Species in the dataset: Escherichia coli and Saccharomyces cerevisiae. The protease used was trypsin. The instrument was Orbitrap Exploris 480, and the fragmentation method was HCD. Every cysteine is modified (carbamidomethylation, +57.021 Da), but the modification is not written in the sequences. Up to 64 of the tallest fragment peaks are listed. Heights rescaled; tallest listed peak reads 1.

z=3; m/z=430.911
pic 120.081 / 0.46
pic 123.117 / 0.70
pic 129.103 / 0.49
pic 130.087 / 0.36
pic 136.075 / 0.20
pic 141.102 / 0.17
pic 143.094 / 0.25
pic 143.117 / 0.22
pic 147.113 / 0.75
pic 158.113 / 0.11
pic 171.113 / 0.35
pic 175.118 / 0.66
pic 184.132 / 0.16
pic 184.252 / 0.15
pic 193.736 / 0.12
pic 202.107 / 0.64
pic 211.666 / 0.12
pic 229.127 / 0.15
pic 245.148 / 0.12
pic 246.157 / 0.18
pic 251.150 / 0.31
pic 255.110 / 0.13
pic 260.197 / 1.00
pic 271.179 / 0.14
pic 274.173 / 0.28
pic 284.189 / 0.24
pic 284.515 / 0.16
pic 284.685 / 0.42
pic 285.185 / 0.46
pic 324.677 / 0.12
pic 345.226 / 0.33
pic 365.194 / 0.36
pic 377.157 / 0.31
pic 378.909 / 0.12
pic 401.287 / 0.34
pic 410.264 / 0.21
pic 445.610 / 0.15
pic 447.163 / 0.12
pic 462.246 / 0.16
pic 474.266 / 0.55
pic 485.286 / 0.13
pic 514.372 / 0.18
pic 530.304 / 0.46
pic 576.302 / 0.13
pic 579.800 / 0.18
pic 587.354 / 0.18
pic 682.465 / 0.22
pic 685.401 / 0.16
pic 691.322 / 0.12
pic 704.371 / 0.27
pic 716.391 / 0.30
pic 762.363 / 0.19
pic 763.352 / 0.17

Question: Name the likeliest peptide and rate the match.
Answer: LHNPLEIEVAR, probability 99%

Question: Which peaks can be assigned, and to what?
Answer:
- 175.12: y1
- 474.27: y4
- 365.19: b3
- 345.23: y3
- 251.15: b2
- 716.39: y6
- 704.37: b6
- 246.16: y2
- 587.35: y5
- 462.25: b4
- 229.13: y2-NH3

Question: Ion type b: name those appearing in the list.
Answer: b2, b3, b4 and b6.

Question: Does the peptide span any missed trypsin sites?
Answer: No site was missed.

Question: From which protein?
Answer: ATP-dependent RNA helicase RhlE (rhlE, P25888, Escherichia coli), residues 202 to 212.